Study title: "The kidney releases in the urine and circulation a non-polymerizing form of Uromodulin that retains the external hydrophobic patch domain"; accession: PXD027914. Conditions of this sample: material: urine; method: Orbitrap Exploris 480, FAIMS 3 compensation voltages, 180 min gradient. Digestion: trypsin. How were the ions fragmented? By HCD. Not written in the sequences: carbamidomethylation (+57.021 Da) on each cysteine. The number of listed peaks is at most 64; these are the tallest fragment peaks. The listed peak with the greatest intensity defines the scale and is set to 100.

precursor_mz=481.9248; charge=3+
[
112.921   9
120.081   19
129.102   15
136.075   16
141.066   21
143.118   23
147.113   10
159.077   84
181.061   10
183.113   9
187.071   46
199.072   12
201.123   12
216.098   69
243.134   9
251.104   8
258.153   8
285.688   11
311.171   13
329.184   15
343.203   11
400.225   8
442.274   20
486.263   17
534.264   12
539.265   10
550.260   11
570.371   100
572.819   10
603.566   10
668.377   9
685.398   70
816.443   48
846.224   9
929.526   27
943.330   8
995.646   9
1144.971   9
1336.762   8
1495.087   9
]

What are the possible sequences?
DALSQLMN[+0.9840]GPIRK (confidence 0.99)

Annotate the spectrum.
129.102: y1-18
147.113: y1
159.077: a2
183.113: internal-LS-18
187.071: b2
201.123: internal-LS
216.098: internal-SQ
285.688: y5^2
311.171: internal-LSQ-18
329.184: internal-LSQ
343.203: y6^2
570.371: y5
668.377: y6-17
685.398: y6
816.443: y7
929.526: y8

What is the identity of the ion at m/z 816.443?
mz=816.443; ion=y7; description=the last 7 residues (MNGPIRK), charge 1+